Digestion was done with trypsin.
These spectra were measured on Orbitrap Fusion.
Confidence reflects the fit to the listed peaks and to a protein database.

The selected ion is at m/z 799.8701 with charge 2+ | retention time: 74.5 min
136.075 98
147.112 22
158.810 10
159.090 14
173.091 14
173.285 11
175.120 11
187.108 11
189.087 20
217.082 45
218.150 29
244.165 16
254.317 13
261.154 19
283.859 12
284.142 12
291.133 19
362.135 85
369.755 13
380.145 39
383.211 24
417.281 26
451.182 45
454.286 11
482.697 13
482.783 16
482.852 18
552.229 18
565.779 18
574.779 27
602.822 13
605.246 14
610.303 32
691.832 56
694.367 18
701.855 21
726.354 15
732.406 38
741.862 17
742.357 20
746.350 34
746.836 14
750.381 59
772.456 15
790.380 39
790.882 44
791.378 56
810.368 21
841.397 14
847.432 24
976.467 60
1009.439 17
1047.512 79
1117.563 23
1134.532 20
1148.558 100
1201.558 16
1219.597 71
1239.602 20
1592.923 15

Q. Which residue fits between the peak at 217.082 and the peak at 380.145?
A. The spacing of 163.063 matches tyrosine (Y), whose residue mass is 163.063.

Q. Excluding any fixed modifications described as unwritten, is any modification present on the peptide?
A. No modification to report.

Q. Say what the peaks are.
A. 147.11 y1; 218.15 y2; 417.28 y4; 732.41 y6; 847.43 y7; 976.47 y8; 1047.51 y9; 1148.56 y10; 574.78 y10^2; 1219.60 y11; 610.30 y11^2; 691.83 y12^2; 742.36 y13^2; 217.08 b2; 380.15 b3; 451.18 b4; 552.23 b5; 565.78 y10-H2O^2; 362.14 b3-H2O; 189.09 a2; 173.09 int AT; 136.08 Y immonium; 159.09 W immonium

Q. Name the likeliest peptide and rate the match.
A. DTYATAEDWEAKAK, secure

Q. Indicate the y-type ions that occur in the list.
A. y1, y2, y4, y6, y7, y8, y9, y10, y11, y12 and y13.

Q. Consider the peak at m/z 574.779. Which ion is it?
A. The peak at m/z 574.779 is y10^2: the last 10 residues (TAEDWEAKAK), charge 2+.

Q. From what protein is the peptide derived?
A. Phosphoenolpyruvate carboxykinase (ATP) (pckA, C0D045, [Clostridium] asparagiforme), residues 492 to 505.